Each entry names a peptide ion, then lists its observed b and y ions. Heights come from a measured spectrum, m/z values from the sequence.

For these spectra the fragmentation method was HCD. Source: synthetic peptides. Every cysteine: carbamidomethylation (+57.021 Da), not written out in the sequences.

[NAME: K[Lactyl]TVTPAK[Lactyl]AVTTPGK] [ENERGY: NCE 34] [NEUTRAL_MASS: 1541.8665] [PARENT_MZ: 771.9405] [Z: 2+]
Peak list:
147.113 / 25 (y1)
204.134 / 14 (y2)
301.187 / 82 (y3)
302.171 / 73 (b2)
401.239 / 46 (b3)
402.235 / 37 (y4)
502.287 / 20 (b4)
503.282 / 29 (y5)
602.351 / 19 (y6)
673.388 / 20 (y7)
873.504 / 24 (y8)
1041.594 / 100 (y10)
1142.642 / 41 (y11)
1241.710 / 31 (y12)
1342.758 / 18 (y13)

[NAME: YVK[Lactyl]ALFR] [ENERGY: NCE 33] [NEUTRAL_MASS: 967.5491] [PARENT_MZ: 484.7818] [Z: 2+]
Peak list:
175.119 / 24 (y1)
263.139 / 8 (b2)
322.187 / 8 (y2)
353.716 / 6 (y5^2)
403.250 / 4 (y6^2)
435.271 / 13 (y3)
463.255 / 5 (b3)
506.309 / 48 (y4)
706.425 / 100 (y5)
805.493 / 22 (y6)

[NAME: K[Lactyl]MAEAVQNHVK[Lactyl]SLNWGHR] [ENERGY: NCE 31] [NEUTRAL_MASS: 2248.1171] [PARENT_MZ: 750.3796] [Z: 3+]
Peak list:
175.119 / 53 (y1)
202.104 / 17 (b3^2)
312.178 / 13 (y2)
332.164 / 54 (b2)
369.199 / 10 (y3)
403.201 / 44 (b3)
532.244 / 6 (b4)
584.815 / 6 (y9^2)
590.793 / 1 (b10^2)
653.344 / 21 (y10^2)
669.322 / 17 (y5)
710.366 / 17 (y11^2)
774.395 / 16 (y12^2)
782.406 / 5 (y6)
823.929 / 23 (y13^2)
847.930 / 5 (b14^2)
859.448 / 42 (y14^2)
869.438 / 17 (y7)
923.969 / 19 (y15^2)
959.488 / 100 (y16^2)
1025.008 / 31 (y17^2)
1069.554 / 45 (y8)
1081.510 / 1 (b9)
1168.622 / 21 (y9)
1180.578 / 5 (b10)
1305.681 / 8 (y10)
1419.724 / 6 (y11)